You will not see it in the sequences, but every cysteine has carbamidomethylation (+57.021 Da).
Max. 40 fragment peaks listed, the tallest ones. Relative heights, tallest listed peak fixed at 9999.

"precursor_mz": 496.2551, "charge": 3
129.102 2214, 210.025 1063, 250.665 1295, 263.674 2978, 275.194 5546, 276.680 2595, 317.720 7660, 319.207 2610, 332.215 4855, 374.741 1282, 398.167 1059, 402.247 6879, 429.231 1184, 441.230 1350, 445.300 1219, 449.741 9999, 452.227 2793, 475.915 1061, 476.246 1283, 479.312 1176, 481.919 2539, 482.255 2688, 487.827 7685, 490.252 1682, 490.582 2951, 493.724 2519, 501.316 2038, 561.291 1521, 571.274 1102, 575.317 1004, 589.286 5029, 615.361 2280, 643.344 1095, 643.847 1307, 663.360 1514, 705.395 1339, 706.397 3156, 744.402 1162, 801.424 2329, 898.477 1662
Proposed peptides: {"(carb)-GTHIHPGENVGLGR": "75%"}
Neutral mass: 1485.743 Da
Assignments:
398.167 → int. PGEN
402.247 → y4
429.231 → y12 3+
441.230 → y9-NH3 2+
449.741 → y9 2+
452.227 → b4
490.252 → precursor-H2O 3+
490.582 → precursor-NH3 3+
493.724 → b9 2+
501.316 → y5
561.291 → a5
571.274 → b5-H2O
589.286 → b5
615.361 → y6
643.344 → y12 2+
643.847 → y12 2+ isotope
744.402 → y7
801.424 → y8
898.477 → y9

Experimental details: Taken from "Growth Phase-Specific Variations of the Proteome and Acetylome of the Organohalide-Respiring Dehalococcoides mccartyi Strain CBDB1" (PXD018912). Material from Dehalococcoides mccartyi CBDB1 was analysed. Sample details: strain: CBDB1; material: cells; medium: carbonate-buffered synthetic medium with acetate, hydrogen and 1,2,3-trichlorobenzene. The digest was prepared with trypsin.